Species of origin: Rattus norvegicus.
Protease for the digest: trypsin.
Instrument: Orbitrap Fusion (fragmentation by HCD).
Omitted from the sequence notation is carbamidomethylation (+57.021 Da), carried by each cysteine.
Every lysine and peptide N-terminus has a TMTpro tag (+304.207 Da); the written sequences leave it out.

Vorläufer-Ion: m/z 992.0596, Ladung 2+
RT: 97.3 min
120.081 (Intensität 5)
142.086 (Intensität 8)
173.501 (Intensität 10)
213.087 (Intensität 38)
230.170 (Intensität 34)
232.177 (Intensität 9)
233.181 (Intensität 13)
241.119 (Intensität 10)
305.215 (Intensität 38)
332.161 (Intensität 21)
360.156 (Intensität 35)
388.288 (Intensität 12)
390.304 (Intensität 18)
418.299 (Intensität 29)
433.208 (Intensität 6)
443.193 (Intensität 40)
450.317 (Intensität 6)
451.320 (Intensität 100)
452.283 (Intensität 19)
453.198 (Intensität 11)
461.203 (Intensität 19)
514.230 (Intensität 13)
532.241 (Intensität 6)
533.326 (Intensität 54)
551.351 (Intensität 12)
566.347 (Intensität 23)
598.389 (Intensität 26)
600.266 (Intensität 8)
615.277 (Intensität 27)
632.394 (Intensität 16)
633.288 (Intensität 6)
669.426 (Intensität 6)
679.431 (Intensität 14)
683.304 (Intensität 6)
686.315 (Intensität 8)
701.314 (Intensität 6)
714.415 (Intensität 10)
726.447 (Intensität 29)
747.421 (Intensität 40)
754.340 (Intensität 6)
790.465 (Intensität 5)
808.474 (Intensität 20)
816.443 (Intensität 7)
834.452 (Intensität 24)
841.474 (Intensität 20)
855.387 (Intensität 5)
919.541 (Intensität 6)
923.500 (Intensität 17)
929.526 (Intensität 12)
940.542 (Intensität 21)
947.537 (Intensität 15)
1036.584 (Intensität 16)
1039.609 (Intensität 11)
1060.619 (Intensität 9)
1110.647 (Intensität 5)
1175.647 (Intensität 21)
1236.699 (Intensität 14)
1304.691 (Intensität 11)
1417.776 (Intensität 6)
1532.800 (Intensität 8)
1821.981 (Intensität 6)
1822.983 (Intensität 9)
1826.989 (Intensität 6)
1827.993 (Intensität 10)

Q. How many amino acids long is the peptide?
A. Number of residues: 12.

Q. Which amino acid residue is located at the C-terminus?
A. The residue is lysine (K).

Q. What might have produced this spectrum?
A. LDVDSILDELDK (prob. 99%)

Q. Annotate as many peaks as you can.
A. 451.320 -> y1, 566.347 -> y2, 679.431 -> y3, 808.474 -> y4, 923.500 -> y5, 1036.584 -> y6, 1236.699 -> y8, 418.299 -> b1, 533.326 -> b2, 632.394 -> b3, 747.421 -> b4, 834.452 -> b5, 947.537 -> b6, 1060.619 -> b7, 1175.647 -> b8, 1304.691 -> b9, 1417.776 -> b10, 1532.800 -> b11, 790.465 -> y4-H2O, 816.443 -> b5-H2O, 929.526 -> b6-H2O, 390.304 -> a1, 919.541 -> a6, 305.215 -> whole tag

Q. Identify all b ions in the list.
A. b1, b2, b3, b4, b5, b6, b7, b8, b9, b10 and b11.

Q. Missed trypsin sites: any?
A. No missed sites.